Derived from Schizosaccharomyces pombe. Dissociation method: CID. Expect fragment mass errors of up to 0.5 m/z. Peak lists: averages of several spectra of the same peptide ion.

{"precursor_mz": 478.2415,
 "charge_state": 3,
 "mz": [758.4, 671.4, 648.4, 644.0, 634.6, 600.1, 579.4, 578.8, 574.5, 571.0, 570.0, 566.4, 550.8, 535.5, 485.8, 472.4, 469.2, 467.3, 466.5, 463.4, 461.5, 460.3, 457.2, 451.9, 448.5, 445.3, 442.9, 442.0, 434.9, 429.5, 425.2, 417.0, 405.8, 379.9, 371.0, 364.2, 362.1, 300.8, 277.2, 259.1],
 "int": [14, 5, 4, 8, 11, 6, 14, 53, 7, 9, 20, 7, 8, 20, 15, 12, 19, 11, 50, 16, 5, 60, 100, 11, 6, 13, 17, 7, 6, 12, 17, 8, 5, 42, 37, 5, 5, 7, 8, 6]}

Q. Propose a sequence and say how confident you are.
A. M[Oxidation]ESVLVSAHTSAGK (prob. 0.99)

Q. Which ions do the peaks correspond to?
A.
463.4,y5+
300.8,y6++
671.4,y7+
758.4,y8+
379.9,y8++
535.5,y11++
578.8,y12++
277.2,b2+
364.2,b3+
371.0,y8-H2O++
570.0,y12-H2O++
259.1,b2-H2O+
429.5,y9++ or y13+++
445.3,b4-H2O+ or y5-H2O+
485.8,b9++ or y10++
472.4,p-H2O+++

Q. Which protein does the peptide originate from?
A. Uncharacterized helicase C17H9.02 (SPAC17H9.02, O13799), residues 140 to 153.

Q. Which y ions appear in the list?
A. y5, y6, y7, y8, y11 and y12.

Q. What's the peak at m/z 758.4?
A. The signal at m/z 758.4 is annotated y8+: the last 8 residues (SAHTSAGK), charge 1+.